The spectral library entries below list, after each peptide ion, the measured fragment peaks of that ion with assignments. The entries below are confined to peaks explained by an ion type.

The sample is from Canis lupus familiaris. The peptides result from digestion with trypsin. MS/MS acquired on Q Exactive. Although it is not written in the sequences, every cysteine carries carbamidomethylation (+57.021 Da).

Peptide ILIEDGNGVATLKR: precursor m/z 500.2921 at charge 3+
	102.055 : 137 = immonium E
	158.092 : 34 = y1-NH3
	175.119 : 495 = y1
	199.182 : 1000 = a2
	227.176 : 749 = b2
	228.135 : 150 = GVA internal
	294.696 : 49 = y5++
	303.214 : 68 = y2
	344.119 : 50 = DGNG internal
	372.739 : 48 = y7++
	458.272 : 111 = y9++
	507.275 : 43 = y10-NH3++
	515.787 : 60 = y10++
	517.342 : 237 = y4
	580.307 : 178 = y11++
	588.383 : 962 = y5
	687.448 : 170 = y6
	744.477 : 389 = y7
	858.505 : 144 = y8
	898.500 : 127 = y9-NH3
	915.540 : 262 = y9
	1013.532 : 108 = y10-NH3
	1030.566 : 335 = y10
	1142.572 : 42 = y11-NH3
	1159.605 : 211 = y11
Confidence: 99%